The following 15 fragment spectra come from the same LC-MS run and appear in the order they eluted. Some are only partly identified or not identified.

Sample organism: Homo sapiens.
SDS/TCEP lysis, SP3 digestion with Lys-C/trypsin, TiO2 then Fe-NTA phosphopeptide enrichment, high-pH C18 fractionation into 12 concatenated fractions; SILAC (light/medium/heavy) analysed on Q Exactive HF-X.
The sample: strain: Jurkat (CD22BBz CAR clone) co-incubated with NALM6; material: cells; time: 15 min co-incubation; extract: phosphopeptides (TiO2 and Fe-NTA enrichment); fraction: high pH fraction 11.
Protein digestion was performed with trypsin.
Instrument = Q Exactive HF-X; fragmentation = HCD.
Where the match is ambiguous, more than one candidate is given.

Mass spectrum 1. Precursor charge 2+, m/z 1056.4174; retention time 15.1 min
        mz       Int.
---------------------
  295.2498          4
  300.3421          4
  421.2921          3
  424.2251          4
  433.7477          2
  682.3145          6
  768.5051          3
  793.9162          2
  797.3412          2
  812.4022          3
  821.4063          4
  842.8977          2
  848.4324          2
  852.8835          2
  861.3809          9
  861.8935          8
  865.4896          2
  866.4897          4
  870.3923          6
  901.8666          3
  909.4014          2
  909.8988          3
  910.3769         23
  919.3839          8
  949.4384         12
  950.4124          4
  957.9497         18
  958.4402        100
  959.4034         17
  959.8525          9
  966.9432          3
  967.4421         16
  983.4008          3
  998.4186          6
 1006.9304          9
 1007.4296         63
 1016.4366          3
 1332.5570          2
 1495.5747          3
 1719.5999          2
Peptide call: R(+6.02)K(+4.03)GS(+79.97)GS(+79.97)EQEGEDEEGGER(+6.02) (confidence 0.90)
PTMs: a heavy SILAC label on R1, a SILAC label on K2, phosphorylation on S4, phosphorylation on S6 and a heavy SILAC label on R18
Protein's organism: Homo sapiens
Precursor neutral mass: 2110.820 Da
Fragment ions:
1007.4296 → precursor-H3PO4^2
682.3145 → y6
295.2498 → b2
424.2251 → y4
1495.5747 → y14-H3PO4
983.4008 → y9
421.2921 → b4-H3PO4
1719.5999 → y16-H3PO4
797.3412 → y7
1332.5570 → b12-H3PO4

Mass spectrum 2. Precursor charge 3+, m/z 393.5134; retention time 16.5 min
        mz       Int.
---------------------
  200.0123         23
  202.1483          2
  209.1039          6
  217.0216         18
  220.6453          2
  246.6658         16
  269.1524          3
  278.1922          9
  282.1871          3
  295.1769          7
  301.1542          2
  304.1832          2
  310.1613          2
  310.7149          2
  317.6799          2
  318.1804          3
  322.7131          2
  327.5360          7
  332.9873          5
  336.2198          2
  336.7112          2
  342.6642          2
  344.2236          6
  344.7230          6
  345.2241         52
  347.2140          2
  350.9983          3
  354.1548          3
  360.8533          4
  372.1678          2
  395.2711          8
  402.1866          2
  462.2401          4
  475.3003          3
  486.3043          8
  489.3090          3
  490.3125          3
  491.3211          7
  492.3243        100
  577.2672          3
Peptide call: HAYK(+4.03)DDS(+79.97)PR(+6.02) (confidence 0.90)
PTMs: a SILAC label on K4, phosphorylation on S7 and a heavy SILAC label on R9
Protein's organism: Homo sapiens
Precursor neutral mass: 1177.518 Da
Fragment ions:
278.1922 → y2
209.1039 → b2
360.8533 → precursor-H3PO4^3
462.2401 → y4-H3PO4
577.2672 → y5-H3PO4
354.1548 → b3-H2O
347.2140 → y3-H3PO4
372.1678 → b3
301.1542 → b5-H2O^2
402.1866 → b7-H3PO4^2
310.1613 → b5^2

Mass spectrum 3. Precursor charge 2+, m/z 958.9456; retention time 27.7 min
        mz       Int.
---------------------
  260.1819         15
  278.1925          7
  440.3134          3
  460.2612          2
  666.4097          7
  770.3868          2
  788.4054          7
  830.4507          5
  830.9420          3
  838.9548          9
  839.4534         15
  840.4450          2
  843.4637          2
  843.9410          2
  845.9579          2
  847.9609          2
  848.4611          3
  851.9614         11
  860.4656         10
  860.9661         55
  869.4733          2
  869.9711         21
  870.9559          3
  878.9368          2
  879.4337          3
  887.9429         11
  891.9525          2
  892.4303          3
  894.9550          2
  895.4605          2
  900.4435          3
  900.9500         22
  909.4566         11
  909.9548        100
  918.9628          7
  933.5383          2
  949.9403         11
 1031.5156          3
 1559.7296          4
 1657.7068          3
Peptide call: R(+6.02)PAEATSS(+79.97)PTS(+79.97)PER(+6.02)PR(+6.02) (confidence 0.55); alternatively R(+6.02)PAEATS(+79.97)SPTS(+79.97)PER(+6.02)PR(+6.02) (confidence 0.10); alternatively R(+6.02)PAEAT(+79.97)SSPTS(+79.97)PER(+6.02)PR(+6.02) (confidence 0.05); alternatively R(+6.02)PAEATSS(+79.97)PT(+79.97)SPER(+6.02)PR(+6.02) (confidence 0.05)
The peaks do not settle the modification site.
Precursor neutral mass: 1915.877 Da
Fragment ions (best match):
909.9548 → precursor-H3PO4^2
260.1819 → b2
949.9403 → precursor-H2O^2
788.4054 → b8-H3PO4
278.1925 → y2
666.4097 → y5
1559.7296 → y14-H3PO4
1657.7068 → y14
1031.5156 → y8
440.3134 → y3
933.5383 → y8-H3PO4
460.2612 → b4

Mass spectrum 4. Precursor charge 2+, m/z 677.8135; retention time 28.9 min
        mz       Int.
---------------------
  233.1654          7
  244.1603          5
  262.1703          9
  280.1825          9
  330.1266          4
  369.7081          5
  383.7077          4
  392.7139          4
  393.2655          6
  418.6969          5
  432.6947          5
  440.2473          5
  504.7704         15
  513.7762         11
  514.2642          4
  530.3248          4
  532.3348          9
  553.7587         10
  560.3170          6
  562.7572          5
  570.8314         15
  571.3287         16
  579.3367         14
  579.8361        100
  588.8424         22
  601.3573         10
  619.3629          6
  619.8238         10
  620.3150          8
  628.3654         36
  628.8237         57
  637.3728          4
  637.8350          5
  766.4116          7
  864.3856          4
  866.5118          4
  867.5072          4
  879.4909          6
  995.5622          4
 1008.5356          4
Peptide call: R(+6.02)S(+79.97)LTNS(+79.97)HLEK(+4.03) (confidence 0.70); alternatively R(+6.02)SLT(+79.97)NS(+79.97)HLEK(+4.03) (confidence 0.15); alternatively R(+6.02)S(+79.97)LT(+79.97)NSHLEK(+4.03) (confidence 0.10)
The peaks do not settle the modification site.
Protein's organism: Homo sapiens
Precursor neutral mass: 1353.612 Da
Fragment ions (best match):
628.8237 → precursor-H3PO4^2
553.7587 → b9-H3PO4^2
262.1703 → y2-H2O
280.1825 → y2
560.3170 → b5-H3PO4
393.2655 → y3
432.6947 → b7-H3PO4^2
330.1266 → b2
864.3856 → b7-H3PO4
530.3248 → y4

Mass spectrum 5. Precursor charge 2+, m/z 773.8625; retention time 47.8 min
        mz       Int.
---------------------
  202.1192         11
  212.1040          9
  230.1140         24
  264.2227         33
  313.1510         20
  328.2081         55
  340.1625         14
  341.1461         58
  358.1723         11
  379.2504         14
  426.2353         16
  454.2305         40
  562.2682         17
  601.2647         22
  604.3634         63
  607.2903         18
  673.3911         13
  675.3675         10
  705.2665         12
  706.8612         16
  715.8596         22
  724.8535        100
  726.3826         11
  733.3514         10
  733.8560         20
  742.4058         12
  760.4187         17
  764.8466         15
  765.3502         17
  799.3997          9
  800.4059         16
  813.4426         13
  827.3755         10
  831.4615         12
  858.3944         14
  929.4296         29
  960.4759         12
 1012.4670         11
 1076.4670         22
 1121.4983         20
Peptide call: QTGALM(+15.99)ASS(+79.97)PQDIK(+4.03) (confidence 0.95)
PTMs: oxidation on M6, phosphorylation on S9 and a SILAC label on K14
Protein's organism: Homo sapiens
Precursor neutral mass: 1545.710 Da
Fragment ions:
604.3634 → y5
341.1461 → b4-NH3
454.2305 → b5-NH3
264.2227 → y2
929.4296 → y8
230.1140 → b2
1076.4670 → y9
601.2647 → b6-NH3
760.4187 → y7-H3PO4
765.3502 → precursor-NH3^2
858.3944 → y7
340.1625 → b4-H2O
379.2504 → y3
831.4615 → y8-H3PO4
1012.4670 → y9-CH4SO
358.1723 → b4
202.1192 → a2
212.1040 → b2-H2O

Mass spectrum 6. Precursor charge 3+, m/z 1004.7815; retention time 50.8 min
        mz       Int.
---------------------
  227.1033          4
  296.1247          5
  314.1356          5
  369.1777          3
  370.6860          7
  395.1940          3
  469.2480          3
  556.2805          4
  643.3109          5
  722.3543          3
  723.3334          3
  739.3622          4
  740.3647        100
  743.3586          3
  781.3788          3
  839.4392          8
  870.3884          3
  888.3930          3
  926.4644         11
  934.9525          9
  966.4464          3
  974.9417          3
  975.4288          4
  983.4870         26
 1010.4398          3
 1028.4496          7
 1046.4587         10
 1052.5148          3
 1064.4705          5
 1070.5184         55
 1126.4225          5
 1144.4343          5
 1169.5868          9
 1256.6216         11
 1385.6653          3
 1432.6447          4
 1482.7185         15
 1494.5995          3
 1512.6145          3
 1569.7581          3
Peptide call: EDK(+4.03)S(+79.97)PSEESAPTTSPESVSGSVPSSGSSGR(+6.02) (confidence 0.80); alternatively EDK(+4.03)SPS(+79.97)EESAPTTSPESVSGSVPSSGSSGR(+6.02) (confidence 0.15)
The peaks do not settle the modification site.
Protein's organism: Homo sapiens
Precursor neutral mass: 3011.323 Da
Fragment ions (best match):
740.3647 → y8
1070.5184 → y12
983.4870 → y11
1482.7185 → y16
926.4644 → y10
1256.6216 → y14
1046.4587 → b10-H3PO4
1169.5868 → y13
934.9525 → y20^2
839.4392 → y9
370.6860 → y8^2
296.1247 → int. PSE-H2O
1144.4343 → b10
643.3109 → y7
314.1356 → int. PSE
1126.4225 → b10-H2O
227.1033 → int. PE
975.4288 → b9-H3PO4
556.2805 → y6
1432.6447 → b14-H3PO4
1569.7581 → y17
888.3930 → b8-H3PO4
469.2480 → y5
1052.5148 → y12-H2O
1512.6145 → b14-H2O
722.3543 → y8-H2O
1385.6653 → y15
723.3334 → y8-NH3

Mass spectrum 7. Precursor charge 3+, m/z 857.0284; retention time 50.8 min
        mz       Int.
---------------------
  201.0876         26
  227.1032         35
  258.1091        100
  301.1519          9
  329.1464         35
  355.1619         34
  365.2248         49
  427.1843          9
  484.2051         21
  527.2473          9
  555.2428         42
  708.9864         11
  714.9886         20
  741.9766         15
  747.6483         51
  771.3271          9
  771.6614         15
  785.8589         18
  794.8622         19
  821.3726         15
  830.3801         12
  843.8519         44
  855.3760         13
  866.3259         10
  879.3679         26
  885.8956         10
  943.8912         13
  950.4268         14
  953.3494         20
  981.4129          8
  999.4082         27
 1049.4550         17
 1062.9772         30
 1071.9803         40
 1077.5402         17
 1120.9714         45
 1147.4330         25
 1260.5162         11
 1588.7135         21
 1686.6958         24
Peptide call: GAEAPEQEAPEEALGHSSC(+57.02)SS(+79.97)PSR(+6.02) (confidence 0.70); alternatively GAEAPEQEAPEEALGHSSC(+57.02)S(+79.97)SPSR(+6.02) (confidence 0.15)
The peaks do not settle the modification site.
Protein's organism: Homo sapiens
Precursor neutral mass: 2568.063 Da
Fragment ions (best match):
258.1091 → b3
365.2248 → y3
1120.9714 → y20^2
843.8519 → y15^2
555.2428 → b6
1071.9803 → y20-H3PO4^2
227.1032 → int. PE
329.1464 → b4
355.1619 → int. PEQ
999.4082 → y18-NH3^2
879.3679 → y16^2
201.0876 → int. AE
1147.4330 → y10
1686.6958 → y15
484.2051 → int. PEQE
1588.7135 → y15-H3PO4
953.3494 → y8
794.8622 → y15-H3PO4^2
1049.4550 → y10-H3PO4
771.6614 → y21^3+i
943.8912 → y17^2
855.3760 → y8-H3PO4
830.3801 → y16-H3PO4^2
1260.5162 → y11
866.3259 → y7
527.2473 → a6
771.3271 → y21^3
427.1843 → int. EAPE
301.1519 → a4

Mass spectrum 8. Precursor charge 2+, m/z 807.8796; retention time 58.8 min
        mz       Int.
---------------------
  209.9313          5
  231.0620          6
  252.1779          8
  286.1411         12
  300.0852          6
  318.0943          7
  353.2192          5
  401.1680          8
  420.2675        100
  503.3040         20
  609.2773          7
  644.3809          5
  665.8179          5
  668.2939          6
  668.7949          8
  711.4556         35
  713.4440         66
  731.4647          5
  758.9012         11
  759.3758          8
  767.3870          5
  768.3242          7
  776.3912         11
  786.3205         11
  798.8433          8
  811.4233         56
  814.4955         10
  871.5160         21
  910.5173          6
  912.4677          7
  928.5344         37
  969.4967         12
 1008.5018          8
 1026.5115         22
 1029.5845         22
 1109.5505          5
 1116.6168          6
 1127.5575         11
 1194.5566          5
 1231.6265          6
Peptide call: GLDDSTGGTPLT(+79.97)PAAR(+6.02) (confidence 0.99)
PTMs: phosphorylation on T12 and a heavy SILAC label on R16
Protein's organism: Homo sapiens
Precursor neutral mass: 1613.745 Da
Fragment ions:
420.2675 → y4
713.4440 → y7-H3PO4
811.4233 → y7
928.5344 → y10-H3PO4
1026.5115 → y10
1029.5845 → y11-H3PO4
871.5160 → y9-H3PO4
503.3040 → y5-H3PO4
286.1411 → b3
969.4967 → y9
1127.5575 → y11
814.4955 → y8-H3PO4
401.1680 → b4
252.1779 → y2
1008.5018 → y10-H2O
318.0943 → int. DDS
912.4677 → y8
231.0620 → int. DD
1116.6168 → y12-H3PO4
300.0852 → int. DDS-H2O
1109.5505 → y11-H2O

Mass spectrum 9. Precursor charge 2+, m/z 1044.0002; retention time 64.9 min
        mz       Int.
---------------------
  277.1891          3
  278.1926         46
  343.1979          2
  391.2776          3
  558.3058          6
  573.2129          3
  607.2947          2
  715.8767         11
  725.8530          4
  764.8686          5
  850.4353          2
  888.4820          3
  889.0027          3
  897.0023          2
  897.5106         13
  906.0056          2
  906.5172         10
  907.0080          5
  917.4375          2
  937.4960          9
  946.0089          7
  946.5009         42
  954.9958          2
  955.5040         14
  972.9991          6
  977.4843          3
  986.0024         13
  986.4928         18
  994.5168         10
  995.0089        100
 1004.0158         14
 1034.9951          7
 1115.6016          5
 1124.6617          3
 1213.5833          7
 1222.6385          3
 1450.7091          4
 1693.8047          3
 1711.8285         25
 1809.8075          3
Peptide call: TLQTDSIDSFETQR(+6.02)T(+79.97)PR(+6.02) (confidence 0.75)
Precursor neutral mass: 2085.986 Da
Fragment ions:
995.0089 → precursor-H3PO4^2
278.1926 → y2
1711.8285 → b15-H3PO4
715.8767 → y12-H3PO4^2
1034.9951 → precursor-H2O^2
1213.5833 → y9
558.3058 → y9-H3PO4^2
764.8686 → y12^2
1115.6016 → y9-H3PO4
1809.8075 → b15
607.2947 → y9^2
850.4353 → y6
343.1979 → b3

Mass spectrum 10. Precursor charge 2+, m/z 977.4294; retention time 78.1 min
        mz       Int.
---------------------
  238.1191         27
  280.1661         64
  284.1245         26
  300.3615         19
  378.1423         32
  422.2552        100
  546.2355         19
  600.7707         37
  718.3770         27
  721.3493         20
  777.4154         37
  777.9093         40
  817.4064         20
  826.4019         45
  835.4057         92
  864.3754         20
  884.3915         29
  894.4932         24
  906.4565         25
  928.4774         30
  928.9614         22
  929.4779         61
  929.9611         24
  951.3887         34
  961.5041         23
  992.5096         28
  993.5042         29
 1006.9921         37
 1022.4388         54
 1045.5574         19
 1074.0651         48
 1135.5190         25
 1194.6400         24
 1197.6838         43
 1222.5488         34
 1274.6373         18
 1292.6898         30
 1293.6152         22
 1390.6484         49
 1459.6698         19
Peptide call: DAPIS(+79.97)PASIASSSST(+79.97)PSSK(+4.03) (confidence 0.50); alternatively DAPIS(+79.97)PASIASSSS(+79.97)TPSSK(+4.03) (confidence 0.25); alternatively DAPIS(+79.97)PASIASSS(+79.97)STPSSK(+4.03) (confidence 0.15); alternatively DAPIS(+79.97)PASIASS(+79.97)SSTPSSK(+4.03) (confidence 0.05)
The peaks do not settle the modification site.
Protein's organism: Homo sapiens
Precursor neutral mass: 1952.844 Da
Fragment ions (best match):
422.2552 → y4
835.4057 → y17-H3PO4^2
1022.4388 → y10
1390.6484 → y14
951.3887 → y9
1222.5488 → y12
378.1423 → int. PIS(+79.97)
884.3915 → y17^2
993.5042 → b11-H3PO4+i
992.5096 → b11-H3PO4
284.1245 → b3
1135.5190 → y11
864.3754 → y8
721.3493 → b8-H3PO4
546.2355 → int. PIS(+79.97)PA
1459.6698 → y15-H3PO4

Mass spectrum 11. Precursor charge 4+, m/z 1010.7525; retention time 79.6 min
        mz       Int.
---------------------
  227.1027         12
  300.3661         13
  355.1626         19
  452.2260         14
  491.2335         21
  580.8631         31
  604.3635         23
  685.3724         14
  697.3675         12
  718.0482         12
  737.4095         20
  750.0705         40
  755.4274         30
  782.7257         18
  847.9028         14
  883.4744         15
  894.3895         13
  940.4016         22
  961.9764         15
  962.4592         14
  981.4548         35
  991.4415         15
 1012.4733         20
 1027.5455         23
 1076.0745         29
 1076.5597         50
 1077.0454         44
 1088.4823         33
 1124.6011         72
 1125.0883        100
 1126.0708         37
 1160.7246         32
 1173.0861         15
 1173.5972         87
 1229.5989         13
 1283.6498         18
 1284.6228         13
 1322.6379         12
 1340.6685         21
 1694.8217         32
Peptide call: EDK(+4.03)PPLAPSGGTEGPEQPPPPC(+57.02)PSQTGS(+79.97)PPVGLIK(+4.03)GEDK(+4.03) (confidence 0.45); alternatively EDK(+4.03)PPLAPSGGTEGPEQPPPPC(+57.02)PS(+79.97)QTGSPPVGLIK(+4.03)GEDK(+4.03) (confidence 0.10); alternatively EDK(+4.03)PPLAPSGGTEGPEQPPPPC(+57.02)PSQT(+79.97)GSPPVGLIK(+4.03)GEDK(+4.03) (confidence 0.05)
The peaks do not settle the modification site.
Precursor neutral mass: 4038.981 Da
Fragment ions (best match):
1173.5972 → y22^2
1124.6011 → y22-H3PO4^2
1694.8217 → b17
1160.7246 → y11
580.8631 → y11^2
755.4274 → b7
1076.0745 → y21-H3PO4^2
1027.5455 → y20-H3PO4^2
1340.6685 → b14
737.4095 → b7-H2O
355.1626 → int. PEQ
1283.6498 → b13
782.7257 → y22^3
847.9028 → b17^2
452.2260 → y4
227.1027 → int. PE
1322.6379 → b14-H2O

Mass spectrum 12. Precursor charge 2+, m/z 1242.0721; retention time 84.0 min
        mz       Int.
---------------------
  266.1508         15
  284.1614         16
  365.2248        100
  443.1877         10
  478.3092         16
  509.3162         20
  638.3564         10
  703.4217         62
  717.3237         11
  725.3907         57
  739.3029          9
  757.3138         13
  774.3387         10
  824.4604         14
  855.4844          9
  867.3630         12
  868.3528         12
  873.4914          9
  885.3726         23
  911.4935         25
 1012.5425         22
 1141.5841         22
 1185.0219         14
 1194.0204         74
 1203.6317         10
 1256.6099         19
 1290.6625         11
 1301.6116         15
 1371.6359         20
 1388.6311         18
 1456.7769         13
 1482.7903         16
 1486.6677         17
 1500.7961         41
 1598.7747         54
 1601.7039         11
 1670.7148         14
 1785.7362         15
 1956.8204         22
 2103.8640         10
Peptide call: AEGGQGEQQPLSGSWTS(+79.97)PQLPSR(+6.02) (confidence 0.80); alternatively AEGGQGEQQPLSGSWT(+79.97)SPQLPSR(+6.02) (confidence 0.05)
The peaks do not settle the modification site.
Protein's organism: Homo sapiens
Precursor neutral mass: 2482.130 Da
Fragment ions (best match):
365.2248 → y3
703.4217 → y6
1598.7747 → y14
1500.7961 → y14-H3PO4
885.3726 → b9
1388.6311 → y12
478.3092 → y4
1301.6116 → y11
757.3138 → b8
867.3630 → b9-H2O
868.3528 → b9-NH3
1290.6625 → y12-H3PO4
1203.6317 → y11-H3PO4
443.1877 → b5
873.4914 → y8-H3PO4
739.3029 → b8-H2O

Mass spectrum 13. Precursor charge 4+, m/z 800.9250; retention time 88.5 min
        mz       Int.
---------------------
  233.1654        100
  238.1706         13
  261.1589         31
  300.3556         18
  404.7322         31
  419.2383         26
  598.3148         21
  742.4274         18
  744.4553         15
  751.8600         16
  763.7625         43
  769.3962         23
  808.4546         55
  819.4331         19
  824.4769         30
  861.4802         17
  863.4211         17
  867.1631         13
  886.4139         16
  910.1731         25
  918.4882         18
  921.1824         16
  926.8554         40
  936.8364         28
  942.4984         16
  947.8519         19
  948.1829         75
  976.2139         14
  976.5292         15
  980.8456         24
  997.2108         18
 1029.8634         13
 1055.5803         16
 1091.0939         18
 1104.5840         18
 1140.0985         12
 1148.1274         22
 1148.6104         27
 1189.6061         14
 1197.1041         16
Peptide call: LFDQQLS(+79.97)PGLR(+6.02)PR(+6.02)PQVPGEANPINM(+15.99)VSK(+4.03) (confidence 0.90)
PTMs: phosphorylation on S7, a heavy SILAC label on R11, a heavy SILAC label on R13, oxidation on M25 and a SILAC label on K28
Protein's organism: Homo sapiens
Precursor neutral mass: 3199.671 Da
Fragment ions:
233.1654 → a2
808.4546 → y7
763.7625 → y21^3
261.1589 → b2
404.7322 → y7^2
980.8456 → y26^3
1148.1274 → b21-H3PO4^2
598.3148 → y5
819.4331 → y22^3
1091.0939 → b20-H3PO4^2
1104.5840 → b19^2
1055.5803 → b19-H3PO4^2
942.4984 → y25^3
1197.1041 → b21^2
744.4553 → y7-CH4SO
238.1706 → y2
1029.8634 → y27^3
1140.0985 → b20^2

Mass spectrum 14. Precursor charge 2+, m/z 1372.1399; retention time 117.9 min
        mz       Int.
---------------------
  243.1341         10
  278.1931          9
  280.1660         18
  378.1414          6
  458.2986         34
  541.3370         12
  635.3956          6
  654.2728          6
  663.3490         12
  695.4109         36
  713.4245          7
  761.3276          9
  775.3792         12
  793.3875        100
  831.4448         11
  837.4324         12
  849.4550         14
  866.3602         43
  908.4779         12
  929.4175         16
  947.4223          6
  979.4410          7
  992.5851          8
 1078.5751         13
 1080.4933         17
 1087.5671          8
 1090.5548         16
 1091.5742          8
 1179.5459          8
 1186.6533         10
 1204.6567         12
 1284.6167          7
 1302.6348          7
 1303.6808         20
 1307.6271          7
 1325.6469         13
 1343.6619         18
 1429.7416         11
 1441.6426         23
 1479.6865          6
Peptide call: IEIPVT(+79.97)PTGQSVPSS(+79.97)PSIPGT(+79.97)PTLK (confidence 0.45); alternatively IEIPVTPTGQS(+79.97)VPSS(+79.97)PSIPGT(+79.97)PTLK (confidence 0.15); alternatively IEIPVT(+79.97)PTGQSVPS(+79.97)SPSIPGT(+79.97)PTLK (confidence 0.10); alternatively IEIPVTPT(+79.97)GQSVPSS(+79.97)PSIPGT(+79.97)PTLK (confidence 0.10)
The peaks do not settle the modification site.
Precursor neutral mass: 2742.265 Da
Fragment ions (best match):
793.3875 → y7
695.4109 → y7-H3PO4
458.2986 → y4
1441.6426 → y13
1343.6619 → y13-H3PO4
1090.5548 → y10
775.3792 → y7-H2O
541.3370 → y5-H3PO4
1204.6567 → b12-H3PO4
243.1341 → b2
992.5851 → y10-H3PO4
1302.6348 → b12
1284.6167 → b12-H2O
378.1414 → int. PVT(+79.97)

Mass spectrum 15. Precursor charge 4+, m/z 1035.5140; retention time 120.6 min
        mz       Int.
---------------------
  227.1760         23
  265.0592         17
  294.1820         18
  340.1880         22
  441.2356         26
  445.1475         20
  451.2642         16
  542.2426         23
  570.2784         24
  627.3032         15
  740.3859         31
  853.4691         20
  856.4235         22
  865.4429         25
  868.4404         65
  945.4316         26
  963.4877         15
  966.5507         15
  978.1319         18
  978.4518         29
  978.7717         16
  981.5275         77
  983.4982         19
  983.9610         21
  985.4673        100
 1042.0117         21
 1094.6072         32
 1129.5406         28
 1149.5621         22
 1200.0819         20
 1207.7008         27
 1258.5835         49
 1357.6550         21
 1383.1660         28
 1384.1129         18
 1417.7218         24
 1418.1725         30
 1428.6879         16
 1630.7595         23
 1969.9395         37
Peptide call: IIPTLEEGLQLPS(+79.97)PTATSQLPLESDAVEC(+57.02)LNYQHYK(+4.03) (confidence 0.80); alternatively IIPTLEEGLQLPSPT(+79.97)ATSQLPLESDAVEC(+57.02)LNYQHYK(+4.03) (confidence 0.05)
The peaks do not settle the modification site.
Protein's organism: Homo sapiens
Precursor neutral mass: 4138.027 Da
Fragment ions (best match):
985.4673 → y16^2
1258.5835 → y9
1969.9395 → y16
1094.6072 → b10
1418.1725 → y24^2
1129.5406 → y8
1207.7008 → b11
441.2356 → int. PTLE
570.2784 → int. PTLEE
227.1760 → b2
1630.7595 → y13
340.1880 → int. PLE
856.4235 → y6
1149.5621 → y19^2
1042.0117 → y17^2
1357.6550 → y10
1200.0819 → y20^2
853.4691 → b8
978.1319 → y25^3
265.0592 → int. PS(+79.97)
1428.6879 → y11
451.2642 → y3
627.3032 → int. PTLEEG
966.5507 → b9